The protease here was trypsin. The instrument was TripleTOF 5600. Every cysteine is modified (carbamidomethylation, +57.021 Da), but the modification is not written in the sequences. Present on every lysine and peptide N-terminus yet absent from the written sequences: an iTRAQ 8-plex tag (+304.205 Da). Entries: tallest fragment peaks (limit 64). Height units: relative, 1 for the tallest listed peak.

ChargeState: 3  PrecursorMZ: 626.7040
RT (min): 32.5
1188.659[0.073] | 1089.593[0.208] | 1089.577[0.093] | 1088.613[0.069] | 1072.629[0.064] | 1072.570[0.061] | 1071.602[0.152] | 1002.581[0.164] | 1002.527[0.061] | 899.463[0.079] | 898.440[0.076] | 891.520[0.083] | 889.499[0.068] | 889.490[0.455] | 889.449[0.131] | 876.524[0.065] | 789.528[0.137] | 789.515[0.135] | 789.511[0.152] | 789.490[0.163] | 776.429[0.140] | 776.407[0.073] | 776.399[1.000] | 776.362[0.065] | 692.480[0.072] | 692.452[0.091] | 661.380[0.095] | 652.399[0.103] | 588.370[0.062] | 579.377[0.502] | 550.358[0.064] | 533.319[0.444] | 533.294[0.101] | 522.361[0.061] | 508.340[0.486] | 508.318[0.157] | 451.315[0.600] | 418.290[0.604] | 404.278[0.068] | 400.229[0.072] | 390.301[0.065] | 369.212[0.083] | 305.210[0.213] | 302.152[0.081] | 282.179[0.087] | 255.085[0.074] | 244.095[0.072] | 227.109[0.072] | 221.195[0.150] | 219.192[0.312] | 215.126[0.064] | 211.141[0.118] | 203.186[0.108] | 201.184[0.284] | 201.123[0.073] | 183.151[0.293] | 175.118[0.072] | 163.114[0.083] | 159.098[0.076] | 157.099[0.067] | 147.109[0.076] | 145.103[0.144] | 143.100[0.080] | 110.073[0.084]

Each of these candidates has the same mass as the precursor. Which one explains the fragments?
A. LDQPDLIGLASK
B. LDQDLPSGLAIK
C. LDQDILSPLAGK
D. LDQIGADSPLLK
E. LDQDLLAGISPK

C, namely LDQDILSPLAGK.

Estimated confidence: almost certain, 99%
Fragment matches:
mz,ion
201.123,int(LS)
211.141,int(PL)
282.179,int(PLA)
305.210,tag ion
369.212,int(SPLA)
390.301,a1
418.290,b1
451.315,y1
508.340,y2
533.319,b2
579.377,y3
661.380,b3
692.452,y4
776.407,b4
789.515,y5
889.490,b5
1002.581,b6
1071.602,b7-H2O
1072.570,b7-NH3
1089.593,b7